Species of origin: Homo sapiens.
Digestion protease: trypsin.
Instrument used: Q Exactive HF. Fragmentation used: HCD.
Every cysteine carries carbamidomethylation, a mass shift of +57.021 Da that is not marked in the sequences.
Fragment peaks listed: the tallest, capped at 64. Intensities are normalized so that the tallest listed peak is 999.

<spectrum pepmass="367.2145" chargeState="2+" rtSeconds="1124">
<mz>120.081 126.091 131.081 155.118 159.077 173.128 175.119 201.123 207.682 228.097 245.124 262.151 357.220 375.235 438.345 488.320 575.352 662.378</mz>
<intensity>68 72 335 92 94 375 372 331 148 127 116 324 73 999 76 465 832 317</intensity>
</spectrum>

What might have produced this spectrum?
ASSLLSR
Match probability: 0.99

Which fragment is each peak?
ion	m/z
a2	131.081
b2	159.077
SL-CO internal	173.128
y1	175.119
SL internal	201.123
b3-H2O	228.097
y2-NH3	245.124
y2	262.151
y3	375.235
y4	488.320
y5	575.352
y6	662.378

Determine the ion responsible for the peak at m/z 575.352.
m/z 575.352 is due to y5, that is, the last 5 residues (SLLSR), charge 1+.

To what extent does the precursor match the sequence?
The error is +2.0 ppm, given a calculated m/z of 367.2138.